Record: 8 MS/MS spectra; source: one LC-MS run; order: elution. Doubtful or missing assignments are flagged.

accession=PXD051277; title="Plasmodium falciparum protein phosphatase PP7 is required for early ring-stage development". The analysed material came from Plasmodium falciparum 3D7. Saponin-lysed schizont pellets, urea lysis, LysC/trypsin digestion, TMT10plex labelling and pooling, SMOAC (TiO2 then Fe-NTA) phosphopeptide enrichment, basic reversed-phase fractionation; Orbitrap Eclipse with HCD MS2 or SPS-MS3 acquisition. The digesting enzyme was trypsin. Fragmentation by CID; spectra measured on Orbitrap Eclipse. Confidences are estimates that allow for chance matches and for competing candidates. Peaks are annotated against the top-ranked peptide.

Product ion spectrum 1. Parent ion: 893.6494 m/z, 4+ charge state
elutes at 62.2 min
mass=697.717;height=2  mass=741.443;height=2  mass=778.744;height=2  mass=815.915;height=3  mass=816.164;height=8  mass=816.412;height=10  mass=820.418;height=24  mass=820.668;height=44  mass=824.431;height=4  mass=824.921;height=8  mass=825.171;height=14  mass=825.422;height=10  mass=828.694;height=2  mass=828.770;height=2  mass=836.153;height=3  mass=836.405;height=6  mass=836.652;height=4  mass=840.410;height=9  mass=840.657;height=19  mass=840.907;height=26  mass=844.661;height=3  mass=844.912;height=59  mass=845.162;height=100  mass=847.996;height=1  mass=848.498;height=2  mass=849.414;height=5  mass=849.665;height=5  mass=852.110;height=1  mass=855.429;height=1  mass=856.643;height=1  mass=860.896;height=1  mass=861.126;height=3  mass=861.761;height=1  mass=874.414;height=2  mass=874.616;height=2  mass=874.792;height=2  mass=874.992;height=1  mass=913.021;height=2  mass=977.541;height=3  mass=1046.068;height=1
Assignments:
  741.443 y8^2
  847.996 y10^2 +NV
  874.792 b11^2
  848.498 y10^2 isotope
Putative peptide: [TMT6plex]-ENNS[Phospho]S[Phospho]T[Phospho]HNEHEENVQNTYELK[TMT6plex]K[TMT6plex]
Estimated confidence: unlikely, 30%

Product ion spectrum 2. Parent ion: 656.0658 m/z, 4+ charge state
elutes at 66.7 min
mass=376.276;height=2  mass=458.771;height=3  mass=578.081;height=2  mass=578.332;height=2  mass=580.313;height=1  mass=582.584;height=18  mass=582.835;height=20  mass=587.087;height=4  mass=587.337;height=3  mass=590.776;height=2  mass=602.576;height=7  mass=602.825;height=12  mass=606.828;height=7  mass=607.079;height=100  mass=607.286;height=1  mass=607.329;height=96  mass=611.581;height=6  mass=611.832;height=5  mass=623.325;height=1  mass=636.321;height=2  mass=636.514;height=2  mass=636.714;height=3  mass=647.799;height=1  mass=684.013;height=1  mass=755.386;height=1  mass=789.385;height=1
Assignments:
  376.276 y1 +K[TMT6plex]
  755.386 y11-H3PO4^2
  458.771 b4-H3PO4^2
  580.313 b6-H3PO4^2
Putative peptide: [TMT6plex]-EMK[TMT6plex]S[Phospho]NENTIIS[Phospho]RGS[Phospho]K[TMT6plex]
Estimated confidence: unlikely, 30%
Also possible: [TMT6plex]-EMK[TMT6plex]S[Phospho]NENT[Phospho]IIS[Phospho]RGSK[TMT6plex] [unlikely, 15%]; [TMT6plex]-EMK[TMT6plex]S[Phospho]NENT[Phospho]IISRGS[Phospho]K[TMT6plex] [unlikely, 15%]
Too few site-determining ions to place the modification firmly.

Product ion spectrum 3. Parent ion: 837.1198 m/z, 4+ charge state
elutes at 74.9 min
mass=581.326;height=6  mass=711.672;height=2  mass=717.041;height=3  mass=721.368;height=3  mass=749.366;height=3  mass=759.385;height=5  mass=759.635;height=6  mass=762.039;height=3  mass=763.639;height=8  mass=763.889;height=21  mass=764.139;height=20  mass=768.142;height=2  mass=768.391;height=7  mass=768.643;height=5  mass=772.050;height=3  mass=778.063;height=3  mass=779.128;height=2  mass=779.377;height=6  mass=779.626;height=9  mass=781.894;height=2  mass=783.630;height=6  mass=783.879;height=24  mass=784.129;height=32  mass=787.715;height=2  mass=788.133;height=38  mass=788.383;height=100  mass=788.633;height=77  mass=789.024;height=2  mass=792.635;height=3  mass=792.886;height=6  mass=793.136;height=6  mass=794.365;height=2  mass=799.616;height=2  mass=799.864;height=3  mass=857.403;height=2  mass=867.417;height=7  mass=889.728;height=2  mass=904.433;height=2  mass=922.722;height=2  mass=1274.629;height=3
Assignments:
  721.368 y6
  581.326 b3 +[TMT6plex]-VHD
  867.417 b6 +NGD
  904.433 y8-H3PO4
Putative peptide: [TMT6plex]-VHDNGDC[Carbamidomethyl]LS[Phospho]RK[TMT6plex]ENS[Phospho]INS[Phospho]STLMNR
Estimated confidence: possible, 45%

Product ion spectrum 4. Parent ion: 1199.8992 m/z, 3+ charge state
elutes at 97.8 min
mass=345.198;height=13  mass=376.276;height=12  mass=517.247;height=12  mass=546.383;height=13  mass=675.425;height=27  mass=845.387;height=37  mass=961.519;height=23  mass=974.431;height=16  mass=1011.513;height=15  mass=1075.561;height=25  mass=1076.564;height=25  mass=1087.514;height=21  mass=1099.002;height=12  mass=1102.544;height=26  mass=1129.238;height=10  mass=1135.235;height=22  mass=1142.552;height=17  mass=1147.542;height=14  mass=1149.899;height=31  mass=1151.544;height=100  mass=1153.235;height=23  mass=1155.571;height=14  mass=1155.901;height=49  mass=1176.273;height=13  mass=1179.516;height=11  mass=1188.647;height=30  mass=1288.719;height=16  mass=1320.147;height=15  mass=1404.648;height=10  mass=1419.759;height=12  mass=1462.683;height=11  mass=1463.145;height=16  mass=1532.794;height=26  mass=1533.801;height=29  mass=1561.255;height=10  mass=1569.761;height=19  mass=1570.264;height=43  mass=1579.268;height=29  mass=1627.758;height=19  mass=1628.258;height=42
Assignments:
  376.276 y1 +K[TMT6plex]
  546.383 y3 +GI
  675.425 y4 +E
  961.519 y7 +GND
  1075.561 y8 +N
  1188.647 y9 +L
  1532.794 y12 +NMV
  345.198 b1 +[TMT6plex]-N[Deamidated]
  517.247 b3 +GD
  845.387 b6 +VND
  974.431 b7 +E
  1087.514 b8 +I
  1076.564 y8 isotope
  1533.801 y12 isotope
Putative peptide: [TMT6plex]-N[Deamidated]GDVNDEIATTT[Phospho]SSNHVNMVLNGNDEGIK[TMT6plex]
Estimated confidence: probable, 90%
Protein's organism: Plasmodium falciparum | Residues the ladder does not order: G2-D3, V4-D6, A9-V17, N18-V20, G23-D25, G27-I28

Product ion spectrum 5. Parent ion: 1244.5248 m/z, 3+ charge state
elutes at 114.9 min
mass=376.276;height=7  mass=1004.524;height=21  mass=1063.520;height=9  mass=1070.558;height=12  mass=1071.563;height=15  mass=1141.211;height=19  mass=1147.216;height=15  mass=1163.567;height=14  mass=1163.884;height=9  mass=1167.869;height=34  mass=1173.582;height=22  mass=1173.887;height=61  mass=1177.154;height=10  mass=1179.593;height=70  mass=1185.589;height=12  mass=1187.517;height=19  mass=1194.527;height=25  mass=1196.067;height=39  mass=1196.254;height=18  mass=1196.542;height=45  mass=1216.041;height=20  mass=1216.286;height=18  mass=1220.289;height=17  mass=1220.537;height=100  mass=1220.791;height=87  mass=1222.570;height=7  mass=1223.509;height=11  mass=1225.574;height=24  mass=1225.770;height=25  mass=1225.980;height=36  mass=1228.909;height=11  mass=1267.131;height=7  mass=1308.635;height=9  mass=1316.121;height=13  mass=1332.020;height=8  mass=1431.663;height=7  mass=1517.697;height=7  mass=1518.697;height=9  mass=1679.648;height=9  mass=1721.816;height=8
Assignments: none
Putative peptide: no reliable match

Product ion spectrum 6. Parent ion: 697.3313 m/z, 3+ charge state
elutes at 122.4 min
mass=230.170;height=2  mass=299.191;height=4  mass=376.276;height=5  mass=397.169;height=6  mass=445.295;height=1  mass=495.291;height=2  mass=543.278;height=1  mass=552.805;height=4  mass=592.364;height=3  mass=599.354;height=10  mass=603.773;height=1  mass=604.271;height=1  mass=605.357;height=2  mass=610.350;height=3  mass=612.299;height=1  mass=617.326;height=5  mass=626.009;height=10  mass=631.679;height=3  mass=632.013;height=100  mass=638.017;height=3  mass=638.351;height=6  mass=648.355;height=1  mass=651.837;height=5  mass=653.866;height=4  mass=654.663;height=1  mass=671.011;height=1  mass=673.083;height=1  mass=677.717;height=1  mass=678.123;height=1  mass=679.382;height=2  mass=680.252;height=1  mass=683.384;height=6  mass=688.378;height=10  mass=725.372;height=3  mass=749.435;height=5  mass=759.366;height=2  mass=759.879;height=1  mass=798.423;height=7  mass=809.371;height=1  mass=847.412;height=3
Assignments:
  376.276 y1 +K[TMT6plex]
  543.278 y2 +S[Phospho]
  847.412 y11^2
  397.169 b1 +[TMT6plex]-S[Phospho]
  495.291 b6^2
  552.805 b7^2 +D
  617.326 b8^2 +E
  445.295 y2-H3PO4
  592.364 y3-H3PO4
  759.366 y4-H3PO4
  798.423 y11-H3PO4^2
  651.837 b9-H3PO4^2
  725.372 b10-H3PO4^2
  230.170 whole tag
Putative peptide: [TMT6plex]-S[Phospho]PLLLRDES[Phospho]FS[Phospho]K[TMT6plex]
Estimated confidence: confident, 99%
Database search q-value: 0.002 | Protein's organism: Plasmodium falciparum | Residues the ladder does not order: P2-R6, S9-F10

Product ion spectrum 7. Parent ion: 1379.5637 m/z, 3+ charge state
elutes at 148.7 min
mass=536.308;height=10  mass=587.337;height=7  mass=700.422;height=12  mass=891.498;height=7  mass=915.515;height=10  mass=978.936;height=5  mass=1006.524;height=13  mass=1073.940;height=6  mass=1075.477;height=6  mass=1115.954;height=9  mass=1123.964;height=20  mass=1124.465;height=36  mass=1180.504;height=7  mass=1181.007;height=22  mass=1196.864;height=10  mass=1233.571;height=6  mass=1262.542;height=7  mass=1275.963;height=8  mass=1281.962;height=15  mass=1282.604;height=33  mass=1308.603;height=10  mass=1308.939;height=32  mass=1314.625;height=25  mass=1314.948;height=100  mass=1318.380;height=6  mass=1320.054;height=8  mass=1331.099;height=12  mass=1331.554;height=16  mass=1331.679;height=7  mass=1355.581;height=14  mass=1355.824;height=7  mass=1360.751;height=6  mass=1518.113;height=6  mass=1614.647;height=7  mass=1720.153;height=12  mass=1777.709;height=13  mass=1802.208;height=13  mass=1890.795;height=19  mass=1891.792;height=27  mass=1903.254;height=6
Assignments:
  536.308 y2 +C[Carbamidomethyl]K[TMT6plex]
  891.498 y5 +NQI
  1006.524 y6 +D
  1123.964 y17^2
  1180.504 y18^2 +I
  587.337 b4
  700.422 b5 +L
  915.515 b7 +SQ
  1614.647 b12
  1777.709 b13 +Y
  1890.795 b14 +I
  1124.465 y17^2 isotope
  1891.792 b14 isotope
Putative peptide: [TMT6plex]-SGNVLSQS[Phospho]S[Phospho]SYDYITNS[Phospho]DGNDNDDIDNQIC[Carbamidomethyl]K[TMT6plex]
Estimated confidence: unlikely, 20%
Also possible: [TMT6plex]-SGNVLSQS[Phospho]SS[Phospho]YDYITNS[Phospho]DGNDNDDIDNQIC[Carbamidomethyl]K[TMT6plex] [unlikely, 15%]; [TMT6plex]-SGNVLSQSS[Phospho]S[Phospho]YDYITNS[Phospho]DGNDNDDIDNQIC[Carbamidomethyl]K[TMT6plex] [unlikely, 15%]; [TMT6plex]-SGNVLSQS[Phospho]S[Phospho]SYDYIT[Phospho]NSDGNDNDDIDNQIC[Carbamidomethyl]K[TMT6plex] [unlikely, 10%]
Too few site-determining ions to place the modification firmly.

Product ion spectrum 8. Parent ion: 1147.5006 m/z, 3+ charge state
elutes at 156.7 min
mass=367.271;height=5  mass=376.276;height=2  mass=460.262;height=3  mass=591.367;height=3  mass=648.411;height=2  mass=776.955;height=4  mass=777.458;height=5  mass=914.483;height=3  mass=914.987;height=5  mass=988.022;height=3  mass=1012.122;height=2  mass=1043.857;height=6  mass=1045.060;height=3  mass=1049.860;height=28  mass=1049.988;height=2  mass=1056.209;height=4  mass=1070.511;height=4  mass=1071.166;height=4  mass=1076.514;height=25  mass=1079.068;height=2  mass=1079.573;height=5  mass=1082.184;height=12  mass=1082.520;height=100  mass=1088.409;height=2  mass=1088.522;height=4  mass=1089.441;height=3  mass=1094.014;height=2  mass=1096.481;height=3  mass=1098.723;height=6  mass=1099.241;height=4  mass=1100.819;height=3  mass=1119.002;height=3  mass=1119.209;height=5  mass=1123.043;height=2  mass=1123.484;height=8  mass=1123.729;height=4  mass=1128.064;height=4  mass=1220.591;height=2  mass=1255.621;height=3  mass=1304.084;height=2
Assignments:
  376.276 y1 +K[TMT6plex]
  367.271 y2^2 +K[TMT6plex]
  591.367 y6^2
  776.955 y9^2 +EEL
  914.483 y11^2 +C[Carbamidomethyl]D
  988.022 y12^2 +F
  1128.064 y14^2 +S[Phospho]L
  460.262 b2 +[TMT6plex]-TE
  1079.068 y14-H3PO4^2
  1088.409 b7-H3PO4
  777.458 y9^2 isotope
  914.987 y11^2 isotope
  1079.573 y14-H3PO4^2 isotope
Putative peptide: [TMT6plex]-TEYNS[Phospho]S[Phospho]DS[Phospho]LFC[Carbamidomethyl]DEELSFVDK[TMT6plex]K[TMT6plex]
Estimated confidence: possible, 55%
Also possible: [TMT6plex]-TEY[Phospho]NS[Phospho]SDS[Phospho]LFC[Carbamidomethyl]DEELSFVDK[TMT6plex]K[TMT6plex] [unlikely, 15%]; [TMT6plex]-TEY[Phospho]NSS[Phospho]DS[Phospho]LFC[Carbamidomethyl]DEELSFVDK[TMT6plex]K[TMT6plex] [unlikely, 15%]
Too few site-determining ions to place the modification firmly.
Protein's organism: Plasmodium falciparum